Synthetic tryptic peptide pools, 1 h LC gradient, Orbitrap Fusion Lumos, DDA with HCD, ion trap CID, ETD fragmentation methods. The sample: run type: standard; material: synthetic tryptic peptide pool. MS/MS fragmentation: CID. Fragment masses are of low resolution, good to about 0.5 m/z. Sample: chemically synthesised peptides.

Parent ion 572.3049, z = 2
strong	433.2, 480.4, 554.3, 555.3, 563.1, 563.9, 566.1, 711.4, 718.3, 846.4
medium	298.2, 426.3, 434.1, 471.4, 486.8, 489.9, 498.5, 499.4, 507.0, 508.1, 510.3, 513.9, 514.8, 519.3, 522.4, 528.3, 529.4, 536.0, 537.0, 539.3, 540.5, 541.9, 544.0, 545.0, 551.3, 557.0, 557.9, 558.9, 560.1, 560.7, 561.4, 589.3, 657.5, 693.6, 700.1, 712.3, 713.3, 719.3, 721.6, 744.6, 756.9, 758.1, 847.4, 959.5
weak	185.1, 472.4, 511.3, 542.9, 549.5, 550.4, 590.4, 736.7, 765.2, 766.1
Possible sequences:
1. ALLQERPSTE (confidence 99%)
PTMs: none
Monoisotopic mass: 1142.5932 Da
Matched intensity: 45%
Bonds covered: 6 of 9
Observed mass: 1142.595 Da
Peaks accounted for: 480.4 y8++; 563.1 prec-H2O++; 711.4 b6+; 433.2 y4+; 718.3 y6+; 846.4 y7+; 712.3 b6+ iso1; 589.3 y5+; 959.5 y8+; 847.4 y7+ iso1; 719.3 y6+ iso1; 537.0 y9++; 298.2 b3+; 426.3 b4+; 434.1 y4+ iso1; 590.4 y5+ iso1; 185.1 b2+